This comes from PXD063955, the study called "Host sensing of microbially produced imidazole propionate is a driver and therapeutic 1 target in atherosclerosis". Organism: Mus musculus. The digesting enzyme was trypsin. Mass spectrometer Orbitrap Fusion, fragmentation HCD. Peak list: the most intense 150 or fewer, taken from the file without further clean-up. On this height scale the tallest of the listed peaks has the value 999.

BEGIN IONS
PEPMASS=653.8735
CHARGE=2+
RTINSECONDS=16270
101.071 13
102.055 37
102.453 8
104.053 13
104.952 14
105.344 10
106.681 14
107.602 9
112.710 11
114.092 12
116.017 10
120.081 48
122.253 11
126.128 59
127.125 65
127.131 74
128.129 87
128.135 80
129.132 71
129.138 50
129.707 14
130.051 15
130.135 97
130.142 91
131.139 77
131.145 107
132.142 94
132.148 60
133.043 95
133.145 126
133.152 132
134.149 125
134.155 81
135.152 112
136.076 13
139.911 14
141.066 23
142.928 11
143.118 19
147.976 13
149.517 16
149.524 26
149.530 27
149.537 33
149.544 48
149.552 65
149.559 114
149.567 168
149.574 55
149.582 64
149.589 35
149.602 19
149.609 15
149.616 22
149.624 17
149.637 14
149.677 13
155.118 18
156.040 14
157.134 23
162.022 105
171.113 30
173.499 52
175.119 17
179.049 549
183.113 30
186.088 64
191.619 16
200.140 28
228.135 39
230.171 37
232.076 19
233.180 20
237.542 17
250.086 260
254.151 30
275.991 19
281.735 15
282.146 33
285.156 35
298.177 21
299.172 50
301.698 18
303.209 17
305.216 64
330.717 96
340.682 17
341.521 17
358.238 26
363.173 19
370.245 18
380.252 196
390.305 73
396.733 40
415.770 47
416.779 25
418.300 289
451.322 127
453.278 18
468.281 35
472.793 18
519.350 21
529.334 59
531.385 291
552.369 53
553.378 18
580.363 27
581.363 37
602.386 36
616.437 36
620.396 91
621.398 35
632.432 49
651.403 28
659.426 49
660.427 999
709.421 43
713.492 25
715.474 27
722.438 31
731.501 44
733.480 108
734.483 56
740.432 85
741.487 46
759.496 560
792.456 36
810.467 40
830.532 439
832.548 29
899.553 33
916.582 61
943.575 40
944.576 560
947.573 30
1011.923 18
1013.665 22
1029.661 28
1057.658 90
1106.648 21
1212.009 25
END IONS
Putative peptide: (tmtpro)-LIEVANLAC(cam) (prob. 99%)
Molecular formula: C51[13C]7H100N12[15N]2O17S
Calculated mass: 1305.7287 Da
Precursor error: +2.9 ppm
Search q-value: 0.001
From protein: Catenin alpha-1 (Ctnna1, P26231)
Protein positions: 430-438
Protein's organism: Mus musculus
Measured neutral mass: 1305.732 Da
Specificity: one end was not made by the enzyme
Order not shown by the fragments: none
What each peak is:
ion	m/z
b3	660.427
b6	944.576
b4	759.496
y1	179.049
b5	830.532
b2	531.385
b1	418.300
y2	250.086
tag reporter	133.152
tag reporter	133.145
tag reporter	134.149
tag reporter	135.152
tag reporter	131.145
tag reporter	130.135
imm(C(cam))	133.043
tag reporter	132.142
tag reporter	130.142
b7	1057.658
tag reporter	128.129
tag reporter	134.155
tag reporter	128.135
tag reporter	131.139
tag reporter	127.131
a1	390.305
tag reporter	129.132
tag reporter	127.125
cleaved tag	305.216
internal AN	186.088
a6	916.582
tag reporter	132.148
tag reporter	126.128
tag reporter	129.138
internal ANL	299.172
a3	632.432
b4-H2O	741.487
a4	731.501
internal NL	228.135
imm(E)	102.055
internal VAN	285.156
internal VA	171.113
a7	1029.661
internal NL-CO	200.140
y2-H2O	232.076
y3	363.173
internal VA-CO	143.118